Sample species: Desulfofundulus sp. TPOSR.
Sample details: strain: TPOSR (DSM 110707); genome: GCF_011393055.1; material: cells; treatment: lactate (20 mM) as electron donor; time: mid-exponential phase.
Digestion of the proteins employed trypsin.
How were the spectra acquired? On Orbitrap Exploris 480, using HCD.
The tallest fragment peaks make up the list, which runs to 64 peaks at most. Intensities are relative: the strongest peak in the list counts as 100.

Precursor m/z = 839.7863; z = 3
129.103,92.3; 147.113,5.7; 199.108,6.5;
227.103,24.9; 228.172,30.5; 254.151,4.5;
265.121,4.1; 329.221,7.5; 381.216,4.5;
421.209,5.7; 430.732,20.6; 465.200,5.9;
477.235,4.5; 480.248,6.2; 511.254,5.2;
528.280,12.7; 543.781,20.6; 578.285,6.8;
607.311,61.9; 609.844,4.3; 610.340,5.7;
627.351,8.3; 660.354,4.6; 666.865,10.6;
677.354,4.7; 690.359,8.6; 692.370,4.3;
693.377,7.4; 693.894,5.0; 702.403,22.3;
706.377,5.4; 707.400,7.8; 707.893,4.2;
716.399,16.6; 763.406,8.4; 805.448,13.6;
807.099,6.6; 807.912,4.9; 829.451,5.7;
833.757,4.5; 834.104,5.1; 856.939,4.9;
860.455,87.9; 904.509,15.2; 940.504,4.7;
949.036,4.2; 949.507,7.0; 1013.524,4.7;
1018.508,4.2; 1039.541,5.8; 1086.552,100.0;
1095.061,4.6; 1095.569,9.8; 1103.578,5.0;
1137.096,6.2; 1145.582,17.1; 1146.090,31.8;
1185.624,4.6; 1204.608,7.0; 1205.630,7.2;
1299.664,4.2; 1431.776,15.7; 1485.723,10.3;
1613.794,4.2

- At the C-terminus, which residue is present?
  K (lysine).

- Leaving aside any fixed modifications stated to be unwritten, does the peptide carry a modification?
  None to report.

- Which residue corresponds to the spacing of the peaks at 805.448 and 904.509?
  Spacing 99.061 -> valine (V), residue mass 99.068.

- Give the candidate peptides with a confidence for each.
  1. VKTYEAIVKGENVPEPGVPESFK: confident, 99%

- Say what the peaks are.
  129.10: y(1)-H2O
147.11: y(1)
199.11: internal-PE-CO
227.10: internal-PE
228.17: b(2)
254.15: internal-PGV
265.12: internal-TY
329.22: b(3)
381.22: y(3)
430.73: y(8)++
465.20: internal-TYEA
477.24: internal-YEAI
480.25: internal-PEPGV
543.78: y(10)++
607.31: y(5)
609.84: b(11)++
666.87: b(12)++
692.37: b(6)
706.38: y(6)
707.40: b(13)-H2O++
707.89: b(13)-NH3++
716.40: b(13)++
763.41: y(7)
805.45: b(7)
829.45: b(15)++
834.10: p-NH3+++
856.94: y(16)++
860.46: y(8)
904.51: b(8)
940.50: y(18)-NH3++
1013.52: y(19)++
1086.55: y(10)
1095.06: y(20)++
1095.57: y(20)++ isotope
1103.58: b(21)-H2O++
1145.58: y(21)++
1146.09: y(21)++ isotope
1185.62: y(11)
1299.66: y(12)
1431.78: b(13)
1485.72: y(14)
1613.79: y(15)

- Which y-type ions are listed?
  y1, y3, y5, y6, y7, y8, y10, y11, y12, y14, y15, y16, y19, y20 and y21.

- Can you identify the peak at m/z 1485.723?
  That's y(14) at m/z 1485.723, in other words the last 14 residues (GENVPEPGVPESFK), charge 1+.